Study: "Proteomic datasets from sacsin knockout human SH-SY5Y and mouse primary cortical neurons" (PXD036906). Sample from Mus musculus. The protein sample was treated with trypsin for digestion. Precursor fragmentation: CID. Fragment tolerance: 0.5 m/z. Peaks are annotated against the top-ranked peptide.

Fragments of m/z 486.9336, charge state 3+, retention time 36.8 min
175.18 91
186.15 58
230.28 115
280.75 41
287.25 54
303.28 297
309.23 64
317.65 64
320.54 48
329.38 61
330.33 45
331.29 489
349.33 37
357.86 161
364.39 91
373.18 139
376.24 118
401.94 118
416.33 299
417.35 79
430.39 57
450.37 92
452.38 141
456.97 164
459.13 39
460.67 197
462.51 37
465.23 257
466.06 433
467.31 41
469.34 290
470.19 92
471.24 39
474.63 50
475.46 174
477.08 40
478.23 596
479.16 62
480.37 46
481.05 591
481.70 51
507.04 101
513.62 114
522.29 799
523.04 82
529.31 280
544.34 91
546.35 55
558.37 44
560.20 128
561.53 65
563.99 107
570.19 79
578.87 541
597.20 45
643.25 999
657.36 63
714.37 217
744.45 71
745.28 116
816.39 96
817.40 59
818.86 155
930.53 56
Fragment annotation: b11 2+ (643.25); b9 2+ (522.29); p-H2O 3+ (481.05); b10 2+ (578.87); b8 2+ (466.06); y3 (416.33); y2 (303.28); y4 (529.31); y6 (714.37); b8-H2O 2+ (456.97); y6 2+ (357.86); b6 2+ (373.18); b4 (560.20); b7 2+ (401.94); b6 (745.28); y8 2+ (450.37); y1 (175.18); b6-H2O 2+ (364.39); y3 M+1 (417.35); y5 (657.36); b8 (930.53); b1 (287.25)
Match: [TMT6plex]-GSGEGQGQILQR
Conf.: 0.99
Formula: C57[13C]4H104N19[15N]O21
Theoretical neutral mass: 1457.7789 Da
Error: +0.0 ppm
Bond coverage: 8 of 11
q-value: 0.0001
Precursor neutral mass: 1457.779 Da